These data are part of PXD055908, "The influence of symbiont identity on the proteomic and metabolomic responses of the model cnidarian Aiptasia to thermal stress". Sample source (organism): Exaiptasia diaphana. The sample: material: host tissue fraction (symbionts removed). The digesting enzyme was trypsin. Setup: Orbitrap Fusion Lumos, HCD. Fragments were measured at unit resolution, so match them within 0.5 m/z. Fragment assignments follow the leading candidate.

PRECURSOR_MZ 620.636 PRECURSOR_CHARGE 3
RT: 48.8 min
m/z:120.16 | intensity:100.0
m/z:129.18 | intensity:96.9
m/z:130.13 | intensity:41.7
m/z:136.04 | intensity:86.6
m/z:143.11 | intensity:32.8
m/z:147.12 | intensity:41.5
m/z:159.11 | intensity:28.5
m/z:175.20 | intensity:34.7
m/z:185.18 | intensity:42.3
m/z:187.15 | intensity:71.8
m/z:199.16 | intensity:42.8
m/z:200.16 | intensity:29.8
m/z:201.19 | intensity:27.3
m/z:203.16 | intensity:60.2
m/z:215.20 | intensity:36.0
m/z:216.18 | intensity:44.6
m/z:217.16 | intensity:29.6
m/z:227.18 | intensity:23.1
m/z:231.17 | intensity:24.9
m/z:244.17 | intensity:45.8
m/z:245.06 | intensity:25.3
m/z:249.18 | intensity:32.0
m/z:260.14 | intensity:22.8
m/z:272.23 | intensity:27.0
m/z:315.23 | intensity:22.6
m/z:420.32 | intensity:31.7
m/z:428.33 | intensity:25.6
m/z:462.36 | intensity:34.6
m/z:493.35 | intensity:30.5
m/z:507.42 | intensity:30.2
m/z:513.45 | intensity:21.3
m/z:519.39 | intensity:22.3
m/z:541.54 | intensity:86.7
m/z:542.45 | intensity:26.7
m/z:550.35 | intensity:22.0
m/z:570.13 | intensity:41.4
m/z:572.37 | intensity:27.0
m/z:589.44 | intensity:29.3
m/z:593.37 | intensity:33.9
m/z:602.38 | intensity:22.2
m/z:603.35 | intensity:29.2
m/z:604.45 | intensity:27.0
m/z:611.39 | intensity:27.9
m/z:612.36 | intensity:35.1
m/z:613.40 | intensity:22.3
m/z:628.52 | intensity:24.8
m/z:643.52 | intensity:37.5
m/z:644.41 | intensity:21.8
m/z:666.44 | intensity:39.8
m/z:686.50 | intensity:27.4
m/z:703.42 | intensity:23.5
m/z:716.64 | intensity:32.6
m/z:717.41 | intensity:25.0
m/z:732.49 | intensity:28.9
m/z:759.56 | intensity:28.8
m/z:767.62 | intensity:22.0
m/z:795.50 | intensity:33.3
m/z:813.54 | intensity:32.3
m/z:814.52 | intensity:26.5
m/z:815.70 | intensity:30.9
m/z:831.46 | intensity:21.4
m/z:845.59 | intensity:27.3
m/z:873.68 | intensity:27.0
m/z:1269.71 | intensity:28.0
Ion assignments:
| m/z | ion |
|---|---|
| 175.20 | y1 |
| 602.38 | y6 |
| 716.64 | y7 |
| 831.46 | y8 |
| 759.56 | y13++ |
| 873.68 | y15++ |
| 244.17 | b2 |
| 216.18 | a2 |
| 315.23 | a3 |
| 120.16 | F immonium |
| 136.04 | Y immonium |
What it could be:
#1 [Carbamidomethyl]-GEVFYTFKDNLDAAGR | 75%
#2 GE[Carbamidomethyl]VFYTFKDNLDAAGR | 5%
Protein: Metalloendopeptidase (A0A913YJR6) | Protein positions: 63-78 | Measured neutral mass: 1858.886 Da